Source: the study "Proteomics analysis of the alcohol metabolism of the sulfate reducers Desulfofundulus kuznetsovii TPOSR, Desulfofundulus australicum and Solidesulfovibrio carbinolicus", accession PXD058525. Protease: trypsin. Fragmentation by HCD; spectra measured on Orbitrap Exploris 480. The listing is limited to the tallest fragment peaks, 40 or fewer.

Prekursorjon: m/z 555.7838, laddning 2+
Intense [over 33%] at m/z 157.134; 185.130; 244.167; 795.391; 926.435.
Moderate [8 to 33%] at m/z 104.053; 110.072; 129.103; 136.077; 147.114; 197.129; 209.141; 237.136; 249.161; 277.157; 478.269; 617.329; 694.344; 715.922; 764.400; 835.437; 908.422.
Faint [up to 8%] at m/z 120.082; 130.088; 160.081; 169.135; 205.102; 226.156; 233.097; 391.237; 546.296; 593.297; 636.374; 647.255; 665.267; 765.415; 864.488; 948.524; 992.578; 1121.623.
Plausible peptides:
- AIMTTDSFPK [confident, 99%]
Theoretical neutral mass: 1109.5427 Da
Mass error: +9.3 ppm
Measured neutral mass: 1109.553 Da
Order taken from the database: A1-I2
What each peak is: 104.053 immonium M | 120.082 immonium F | 129.103 y1-H2O+ | 130.088 y1-NH3+ | 147.114 y1+ | 157.134 a2+ | 185.130 b2+ | 205.102 int. MT-CO | 226.156 y2-H2O+ | 233.097 int. MT | 244.167 y2+ | 391.237 y3+ | 478.269 y4+ | 593.297 y5+ | 694.344 y6+ | 795.391 y7+ | 908.422 y8-H2O+ | 926.435 y8+
Another precursor seems to contribute: HVPVIEKVEGGYLVK (3+, m/z 556.32): 237.136 b2+ | 636.374 y6+ | 765.415 y7+ | 864.488 y8+ | 992.578 y9+ | 1121.623 y10+